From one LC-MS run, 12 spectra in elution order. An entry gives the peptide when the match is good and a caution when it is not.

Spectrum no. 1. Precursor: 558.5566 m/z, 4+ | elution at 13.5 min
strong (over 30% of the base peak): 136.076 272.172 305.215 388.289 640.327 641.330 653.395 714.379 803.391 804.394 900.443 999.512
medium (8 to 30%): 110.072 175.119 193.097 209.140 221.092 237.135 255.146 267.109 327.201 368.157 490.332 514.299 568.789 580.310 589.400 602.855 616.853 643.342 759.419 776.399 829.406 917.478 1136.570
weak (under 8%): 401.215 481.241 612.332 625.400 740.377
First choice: YGK(+304.21)VLTEHVADAELEPR (prob. 99%)
Formula: C93[13C]7H160N24[15N]2O31 | Theoretical neutral mass: 2230.1918 Da | Bond coverage: 13 of 16 | Protein match: 5-hydroxymethyl-dUMP N-hydrolase (Dnph1, Q80VJ3) | Taxon: Mus musculus | Neutral mass: 2230.197 Da
Marked peaks: 110.072 [immonium H], 136.076 [immonium Y], 175.119 [y1], 193.097 [a2], 209.140 [internal HV-28], 221.092 [b2], 237.135 [internal HV], 255.146 [y2-17], 267.109 [internal EH], 272.172 [y2], 305.215 [tag ion], 327.201 [b3^2], 368.157 [internal TEH], 401.215 [y3], 481.241 [internal LTEH], 490.332 [internal GK(+304.21)], 514.299 [y4], 568.789 [y10^2], 589.400 [internal GK(+304.21)V], 616.853 [b8^2], 625.400 [a3], 643.342 [y5], 653.395 [b3], 714.379 [y6], 740.377 [y13^2], 759.419 [b11^2], 829.406 [y7], 900.443 [y8], 999.512 [y9], 1136.570 [y10]

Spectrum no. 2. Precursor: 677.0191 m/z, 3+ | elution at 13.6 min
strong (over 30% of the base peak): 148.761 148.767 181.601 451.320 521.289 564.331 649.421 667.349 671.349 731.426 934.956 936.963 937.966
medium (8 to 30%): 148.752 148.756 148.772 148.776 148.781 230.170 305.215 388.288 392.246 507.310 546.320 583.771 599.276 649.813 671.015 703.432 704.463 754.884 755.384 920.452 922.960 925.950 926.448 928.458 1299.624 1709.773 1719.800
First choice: (+304.21)-SEPIPESNEGPVK(+304.21) with a calcium ion in place of two protons (+37.947 Da) (unlocalised) (prob. 40%)
Neutral mass: 2028.035 Da
Marked peaks: 305.215 [tag ion], 392.246 [b1], 451.320 [y1], 521.289 [b2], 649.813 [y9^2], 671.015 [precursor-18^3], 671.349 [precursor-17^3], 703.432 [a4], 704.463 [y4], 731.426 [b4], 754.884 [y11^2], 755.384 [y11^2 13C]

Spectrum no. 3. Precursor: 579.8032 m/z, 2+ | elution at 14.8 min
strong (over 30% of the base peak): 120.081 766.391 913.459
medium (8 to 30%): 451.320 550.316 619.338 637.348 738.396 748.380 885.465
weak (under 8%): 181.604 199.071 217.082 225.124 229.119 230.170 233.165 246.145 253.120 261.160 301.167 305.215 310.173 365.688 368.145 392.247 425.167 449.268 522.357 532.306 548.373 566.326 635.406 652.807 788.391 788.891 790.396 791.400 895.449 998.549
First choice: (+304.21)-SGTSEFLN (prob. 99%)
Formula: C44[13C]7H80N10[15N]2O18 | Theoretical neutral mass: 1157.5889 Da | Bond coverage: 6 of 7 | Protein match: Endoplasmin (Hsp90b1, P08113) | Taxon: Mus musculus | Neutral mass: 1157.592 Da
Marked peaks: 120.081 [immonium F], 199.071 [internal SE-18], 217.082 [internal SE], 229.119 [y2-17], 233.165 [internal FL-28], 246.145 [y2], 261.160 [internal FL], 305.215 [tag ion], 392.247 [b1], 449.268 [b2], 532.306 [b3-18], 550.316 [b3], 619.338 [b4-18], 637.348 [b4], 738.396 [a5], 748.380 [b5-18], 766.391 [b5], 885.465 [a6], 895.449 [b6-18], 913.459 [b6]

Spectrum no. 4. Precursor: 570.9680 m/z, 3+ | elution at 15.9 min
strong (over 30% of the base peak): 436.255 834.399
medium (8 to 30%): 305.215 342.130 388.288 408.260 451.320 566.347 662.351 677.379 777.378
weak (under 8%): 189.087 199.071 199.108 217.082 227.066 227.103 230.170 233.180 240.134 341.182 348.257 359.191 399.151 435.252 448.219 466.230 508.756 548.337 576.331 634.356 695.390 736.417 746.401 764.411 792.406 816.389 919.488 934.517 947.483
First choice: (+304.21)-MPEDGLS(-18.01)EDK(+304.21) (prob. 90%)
Formula: C61[13C]14H121N13[15N]4O25S | Theoretical neutral mass: 1709.8791 Da | Bond coverage: 8 of 9 | Protein match: Caldesmon 1 (Cald1, E9QA15) | Taxon: Mus musculus | Neutral mass: 1709.882 Da
Marked peaks: 199.071 [internal S(-18.01)E], 199.108 [internal PE-28], 227.103 [internal PE], 240.134 [internal GLS(-18.01)], 305.215 [tag ion], 342.130 [internal PED], 399.151 [internal PEDG], 408.260 [a1], 436.255 [b1], 451.320 [y1], 548.337 [y2-18], 566.347 [y2], 634.356 [a3], 662.351 [b3], 677.379 [y3-18], 695.390 [y3], 746.401 [y4-18], 764.411 [y4], 777.378 [b4], 816.389 [b5-18], 834.399 [b5], 919.488 [a6], 934.517 [y6], 947.483 [b6]

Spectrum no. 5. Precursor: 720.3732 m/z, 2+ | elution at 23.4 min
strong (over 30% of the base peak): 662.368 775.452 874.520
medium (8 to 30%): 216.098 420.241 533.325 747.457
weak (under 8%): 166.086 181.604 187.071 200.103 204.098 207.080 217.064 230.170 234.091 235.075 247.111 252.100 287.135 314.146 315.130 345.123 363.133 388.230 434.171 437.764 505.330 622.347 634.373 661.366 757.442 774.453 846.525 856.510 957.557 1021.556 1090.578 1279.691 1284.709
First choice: (+304.21)-DIELVM(+15.99)SQAN (prob. 99%)
Formula: C54[13C]7H103N13[15N]2O22S | Theoretical neutral mass: 1438.7298 Da | Bond coverage: 7 of 9 | Protein match: Nascent polypeptide-associated complex subunit alpha (Naca, Q60817) | Taxon: Mus musculus | Neutral mass: 1438.732 Da
Marked peaks: 187.071 [y2-17], 200.103 [internal QA], 204.098 [y2], 207.080 [internal M(+15.99)S-28], 216.098 [internal SQ], 217.064 [internal M(+15.99)S-18], 235.075 [internal M(+15.99)S], 247.111 [internal VM(+15.99)], 287.135 [internal SQA], 314.146 [y3-18], 315.130 [y3-17], 345.123 [internal M(+15.99)SQ-18], 363.133 [internal M(+15.99)SQ], 420.241 [b1], 434.171 [internal M(+15.99)SQA], 505.330 [a2], 533.325 [b2], 634.373 [a3], 662.368 [b3], 747.457 [a4], 757.442 [b4-18], 775.452 [b4], 846.525 [a5], 856.510 [b5-18], 874.520 [b5], 957.557 [b6-64], 1021.556 [b6], 1090.578 [b7-18]

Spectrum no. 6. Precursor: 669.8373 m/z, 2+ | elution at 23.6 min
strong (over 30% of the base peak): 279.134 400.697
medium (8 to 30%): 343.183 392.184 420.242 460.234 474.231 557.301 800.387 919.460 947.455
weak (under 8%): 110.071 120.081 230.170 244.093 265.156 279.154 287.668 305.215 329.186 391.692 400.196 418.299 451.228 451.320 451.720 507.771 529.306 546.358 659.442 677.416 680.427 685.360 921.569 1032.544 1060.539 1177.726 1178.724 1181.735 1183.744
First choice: (+304.21)-DHQDFLPY (prob. 98%)
Formula: C56[13C]7H88N12[15N]2O18 | Theoretical neutral mass: 1337.6577 Da | Bond coverage: 6 of 7 | Protein match: Epididymis-specific alpha-mannosidase (Man2b2, O54782) | Taxon: Mus musculus | Neutral mass: 1337.660 Da
Marked peaks: 110.071 [immonium H], 120.081 [immonium F], 244.093 [internal QD], 279.134 [y2], 305.215 [tag ion], 391.692 [b4-18^2], 392.184 [b4-17^2], 400.697 [b4^2], 420.242 [b1], 474.231 [b5^2], 529.306 [a2], 557.301 [b2], 685.360 [b3], 800.387 [b4], 919.460 [a5], 947.455 [b5], 1032.544 [a6], 1060.539 [b6]

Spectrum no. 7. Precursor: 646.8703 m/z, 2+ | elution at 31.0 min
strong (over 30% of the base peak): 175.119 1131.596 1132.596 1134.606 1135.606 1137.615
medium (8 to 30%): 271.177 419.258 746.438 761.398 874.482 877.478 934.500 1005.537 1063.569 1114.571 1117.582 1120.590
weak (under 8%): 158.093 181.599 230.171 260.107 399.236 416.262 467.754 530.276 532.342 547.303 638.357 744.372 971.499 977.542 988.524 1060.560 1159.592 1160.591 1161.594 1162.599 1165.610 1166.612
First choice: (+304.21)-NLDVMGAIR (prob. 99%)
Formula: C49[13C]7H98N14[15N]2O16S | Theoretical neutral mass: 1291.7243 Da | Bond coverage: 7 of 8 | Protein match: Integrin alpha-7 (Itga7, Q61738) | Taxon: Mus musculus | Neutral mass: 1291.726 Da
Marked peaks: 158.093 [y1-17], 175.119 [y1], 260.107 [internal MGA], 271.177 [y2-17], 399.236 [y4-17], 416.262 [y4], 419.258 [b1], 530.276 [y5-17], 532.342 [b2], 547.303 [y5], 638.357 [precursor-17^2], 744.372 [y7-17], 746.438 [b4], 761.398 [y7], 874.482 [y8], 877.478 [b5], 934.500 [b6], 977.542 [a7], 1005.537 [b7]

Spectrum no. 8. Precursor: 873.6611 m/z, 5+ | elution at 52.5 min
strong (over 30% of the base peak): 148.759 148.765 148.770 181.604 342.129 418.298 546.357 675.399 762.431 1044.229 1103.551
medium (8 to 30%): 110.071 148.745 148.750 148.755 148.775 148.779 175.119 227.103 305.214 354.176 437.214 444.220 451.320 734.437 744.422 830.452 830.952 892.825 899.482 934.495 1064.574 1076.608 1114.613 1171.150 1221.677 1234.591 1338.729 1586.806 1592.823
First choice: (+304.21)-LQESPEDMPAGQTPHTIVLFAHNDLVDK(+304.21)VQPGDR selected as M+1 (prob. 90%)
Formula: C179[13C]14H306N48[15N]4O60S | Theoretical neutral mass: 4362.2564 Da | Bond coverage: 11 of 33 | Protein match: DNA replication licensing factor MCM4 (Mcm4, P49717) | Taxon: Mus musculus | Neutral mass: 4363.269 Da (M+1 peak)
Marked peaks: 110.071 [immonium H], 175.119 [y1], 305.214 [tag ion], 342.129 [internal PED], 354.176 [internal PAGQ], 418.298 [b1], 437.214 [internal TPHT], 444.220 [y4], 546.357 [b2], 675.399 [b3], 734.437 [a4], 744.422 [b4-18], 762.431 [b4], 830.452 [y12^2], 830.952 [y12^2 13C], 934.495 [y14^2], 1064.574 [y16^2], 1103.551 [b7], 1234.591 [b8]

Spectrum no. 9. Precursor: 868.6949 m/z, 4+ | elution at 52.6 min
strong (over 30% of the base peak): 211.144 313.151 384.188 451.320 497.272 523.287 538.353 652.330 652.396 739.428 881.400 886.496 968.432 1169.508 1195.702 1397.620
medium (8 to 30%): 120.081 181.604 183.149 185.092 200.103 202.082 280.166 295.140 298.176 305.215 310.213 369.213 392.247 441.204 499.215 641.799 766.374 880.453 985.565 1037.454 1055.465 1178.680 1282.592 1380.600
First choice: (+304.21)-SMENDSSNLDPSQAPSLAQPLVFSNSK(+304.21) (prob. 99%)
Formula: C136[13C]14H241N35[15N]4O52S | Theoretical neutral mass: 3470.7485 Da | Bond coverage: 17 of 26 | Neutral mass: 3470.750 Da
Marked peaks: 120.081 [immonium F], 183.149 [internal PL-28], 185.092 [internal PS], 200.103 [internal QA], 202.082 [internal SN], 211.144 [internal PL], 280.166 [internal PSL-18], 295.140 [internal PSQ-18], 298.176 [internal PSL], 305.215 [tag ion], 310.213 [internal PLV], 313.151 [internal PSQ], 369.213 [internal APSL], 384.188 [internal PSQA], 392.247 [b1], 451.320 [y1], 497.272 [internal PSLAQ], 523.287 [b2], 538.353 [y2], 652.330 [b3], 652.396 [y3], 739.428 [y4], 766.374 [b4], 881.400 [b5], 886.496 [y5], 968.432 [b6], 985.565 [y6], 1037.454 [b7-18], 1055.465 [b7], 1169.508 [b8], 1178.680 [y8-17], 1195.702 [y8], 1282.592 [b9], 1380.600 [b10-17], 1397.620 [b10]

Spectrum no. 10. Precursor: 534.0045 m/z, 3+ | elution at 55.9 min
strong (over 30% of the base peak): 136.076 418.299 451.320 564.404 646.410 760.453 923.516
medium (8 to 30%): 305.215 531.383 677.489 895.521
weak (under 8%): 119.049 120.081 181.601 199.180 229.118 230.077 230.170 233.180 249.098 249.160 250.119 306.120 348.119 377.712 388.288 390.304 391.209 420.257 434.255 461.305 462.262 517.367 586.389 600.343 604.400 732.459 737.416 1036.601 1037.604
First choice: (+304.21)-LLDNYLIK(+304.21) (prob. 99%)
Formula: C63[13C]14H128N12[15N]4O19 | Theoretical neutral mass: 1598.9893 Da | Bond coverage: 7 of 7 | Protein match: 14-3-3 protein gamma (Ywhag, P61982) | Taxon: Mus musculus | Neutral mass: 1598.992 Da
Marked peaks: 136.076 [immonium Y], 229.118 [internal LD], 230.077 [internal DN], 305.215 [tag ion], 390.304 [a1], 418.299 [b1], 451.320 [y1], 531.383 [b2], 564.404 [y2], 646.410 [b3], 677.489 [y3], 732.459 [a4], 760.453 [b4], 895.521 [a5], 923.516 [b5], 1036.601 [b6]

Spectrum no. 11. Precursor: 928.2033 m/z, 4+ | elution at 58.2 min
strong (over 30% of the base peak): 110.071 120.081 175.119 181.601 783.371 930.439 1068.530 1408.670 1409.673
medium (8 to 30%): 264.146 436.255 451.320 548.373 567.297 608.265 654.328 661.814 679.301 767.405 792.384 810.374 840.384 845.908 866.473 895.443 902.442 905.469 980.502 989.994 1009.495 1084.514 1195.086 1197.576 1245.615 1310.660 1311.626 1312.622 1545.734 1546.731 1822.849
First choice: (+304.21)-MMSEFPGHTGPVNVVEFHPNEYLLASGSSDR selected as M+1 (prob. 75%) / (+304.21)-MMSEFPGHTGPVN(+0.98)VVEFHPNEYLLASGSSDR (prob. 25%)
A deamidated peptide is hard to tell from a heavier isotope of the unmodified one.
Protein match: Katanin p80 WD40 repeat-containing subunit B1 (Katnb1, Q8BG40) | Taxon: Mus musculus | Neutral mass: 3708.784 Da (M+1 peak)
Marked peaks under the best match: 110.071 [immonium H], 120.081 [immonium F], 175.119 [y1], 436.255 [b1], 567.297 [b2], 608.265 [y6], 654.328 [b3], 661.814 [b9^2], 679.301 [y7], 783.371 [b4], 792.384 [y8], 902.442 [a5], 905.469 [y9], 930.439 [b5], 1068.530 [y10], 1084.514 [b7], 1197.576 [y11], 1311.626 [y12], 1312.622 [b21-17^2], 1408.670 [y13], 1409.673 [y13 13C], 1545.734 [y14], 1546.731 [y14 13C]

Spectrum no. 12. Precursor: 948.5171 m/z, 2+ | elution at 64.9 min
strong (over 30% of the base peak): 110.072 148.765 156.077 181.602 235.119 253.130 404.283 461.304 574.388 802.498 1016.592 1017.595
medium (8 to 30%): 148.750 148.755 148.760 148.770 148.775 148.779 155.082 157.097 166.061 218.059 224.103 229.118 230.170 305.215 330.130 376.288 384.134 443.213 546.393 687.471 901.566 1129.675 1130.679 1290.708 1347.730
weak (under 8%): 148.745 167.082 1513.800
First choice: (+304.21)-VGILDVDLC(+57.02)GPSIPH (prob. 99%)
Formula: C78[13C]7H139N19[15N]2O25S | Theoretical neutral mass: 1895.0147 Da | Bond coverage: 10 of 14 | Protein match: Cytosolic Fe-S cluster assembly factor NUBP2 (Nubp2, Q9R061) | Taxon: Mus musculus | Neutral mass: 1895.020 Da
Marked peaks: 110.072 [immonium H], 155.082 [internal GP], 156.077 [y1], 218.059 [internal C(+57.02)G], 229.118 [internal LD], 235.119 [y2-18], 253.130 [y2], 305.215 [tag ion], 330.130 [internal DVD], 376.288 [a1], 404.283 [b1], 443.213 [internal LDVD], 461.304 [b2], 546.393 [a3], 574.388 [b3], 687.471 [b4], 802.498 [b5], 901.566 [b6], 1016.592 [b7], 1017.595 [b7 13C], 1129.675 [b8]

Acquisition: The sample was sourced from Mus musculus. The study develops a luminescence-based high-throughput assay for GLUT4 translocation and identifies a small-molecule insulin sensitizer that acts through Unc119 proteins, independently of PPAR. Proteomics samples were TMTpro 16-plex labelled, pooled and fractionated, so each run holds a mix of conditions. Sample details: multiplex: pooled TMTpro-16plex channels of mixed experimental conditions. Proteins were digested with trypsin. These are HCD spectra acquired on Orbitrap Eclipse.